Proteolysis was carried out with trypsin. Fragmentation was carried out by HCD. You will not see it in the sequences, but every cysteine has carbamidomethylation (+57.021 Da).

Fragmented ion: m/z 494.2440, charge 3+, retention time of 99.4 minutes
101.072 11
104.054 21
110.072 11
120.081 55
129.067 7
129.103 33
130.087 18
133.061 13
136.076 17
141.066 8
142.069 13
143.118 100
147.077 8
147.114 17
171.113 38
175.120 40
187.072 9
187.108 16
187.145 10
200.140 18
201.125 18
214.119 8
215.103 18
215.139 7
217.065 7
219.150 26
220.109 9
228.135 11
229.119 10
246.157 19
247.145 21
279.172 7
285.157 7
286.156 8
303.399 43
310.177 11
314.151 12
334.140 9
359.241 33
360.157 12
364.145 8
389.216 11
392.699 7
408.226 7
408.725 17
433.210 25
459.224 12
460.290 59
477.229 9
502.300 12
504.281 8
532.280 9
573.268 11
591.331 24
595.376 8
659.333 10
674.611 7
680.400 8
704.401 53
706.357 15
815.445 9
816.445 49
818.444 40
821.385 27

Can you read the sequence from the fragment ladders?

Charge 3+ and m/z 494.2440 put the neutral mass of the precursor at 1479.710 Da.

y series, C-terminal residue first, counted from water plus a proton (19.018):
y1 175.120: +156.102 = R
y2 246.157: +71.037 = A
y3 359.241: +113.084 = L/I
y4 460.290: +101.049 = T
y5 591.331: +131.041 = M
y6 706.357: +115.026 = D
y7 821.385: +115.028 = D
From the final y ion to the full peptide (MH+): 659.33 = a gap (residues unknown)

Stepping through the b ions from the N-terminus, beginning from a proton (1.007):
b2 247.145: +246.138 = a gap that fits F + V (order open)
b? 433.210: +186.065 = a gap that fits W, or A + D, or E + G (order open)
b? 532.280: +99.070 = V

Between the cleavages of b 532.280 and y 821.385, by the precursor mass: 128.06 = Q

Together the steps give {246.138}{186.065}VQDDMTLAR, with each open stretch written as its mass. L stands for leucine or isoleucine, which have the same mass.

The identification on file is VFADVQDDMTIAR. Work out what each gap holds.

246.138 = VF (calculated 246.137)
186.065 = AD (calculated 186.064)
Its calculated mass is 1479.703 Da, and the precursor gives 1479.710.

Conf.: 99%
Annotated peaks: 101.072 immonium Q; 104.054 immonium M; 120.081 immonium F; 175.120 y1; 219.150 a2; 246.157 y2; 247.145 b2; 334.140 FAD internal; 359.241 y3; 433.210 b4; 460.290 y4; 504.281 a5; 532.280 b5; 573.268 y10-H2O^2; 591.331 y5; 706.357 y6; 821.385 y7